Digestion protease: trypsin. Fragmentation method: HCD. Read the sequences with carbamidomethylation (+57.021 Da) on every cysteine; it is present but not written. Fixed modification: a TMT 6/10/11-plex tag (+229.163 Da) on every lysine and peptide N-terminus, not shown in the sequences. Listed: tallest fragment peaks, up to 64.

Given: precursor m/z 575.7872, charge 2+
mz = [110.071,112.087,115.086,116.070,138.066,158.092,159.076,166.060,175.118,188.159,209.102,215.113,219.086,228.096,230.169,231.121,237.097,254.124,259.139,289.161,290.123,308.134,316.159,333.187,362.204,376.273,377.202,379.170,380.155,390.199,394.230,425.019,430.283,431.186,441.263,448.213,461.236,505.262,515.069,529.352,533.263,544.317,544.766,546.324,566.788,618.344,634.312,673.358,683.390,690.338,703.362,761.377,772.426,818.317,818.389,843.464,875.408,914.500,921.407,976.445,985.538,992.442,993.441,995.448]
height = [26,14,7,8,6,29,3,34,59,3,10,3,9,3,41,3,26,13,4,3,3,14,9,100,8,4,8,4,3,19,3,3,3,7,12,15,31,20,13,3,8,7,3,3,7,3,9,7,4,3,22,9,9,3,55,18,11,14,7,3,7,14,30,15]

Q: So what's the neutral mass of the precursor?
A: That works out to 1149.560 Da: (m/z − 1.00728) × 2.

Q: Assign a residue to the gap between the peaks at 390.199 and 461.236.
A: The interval measures 71.037 and matches alanine (A), residue mass 71.037.

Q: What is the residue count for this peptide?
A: It contains 8 residues.

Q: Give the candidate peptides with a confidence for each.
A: CALEDGTR
Conf.: 98%
Other contenders: none close

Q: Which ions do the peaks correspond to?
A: 333.187 y3; 175.118 y1; 818.389 b5; 230.169 tag ion; 461.236 b2; 158.092 y1-NH3; 703.362 b4; 390.199 b1; 448.213 y4; 112.087 imm(R-NH3); 875.408 b6; 316.159 y3-NH3; 761.377 y7; 362.204 a1; 431.186 y4-NH3; 259.139 y2-NH3; 690.338 y6; 546.324 a3; 159.076 int. GT

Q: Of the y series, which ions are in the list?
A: y1, y3, y4, y6 and y7.

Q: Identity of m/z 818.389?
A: Identity of m/z 818.389: b5 - the first 5 residues (CALED), charge 1+.

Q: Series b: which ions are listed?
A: b1, b2, b4, b5 and b6.

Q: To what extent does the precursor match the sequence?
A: That is an error of -4.6 ppm, since the calculated m/z is 575.7898.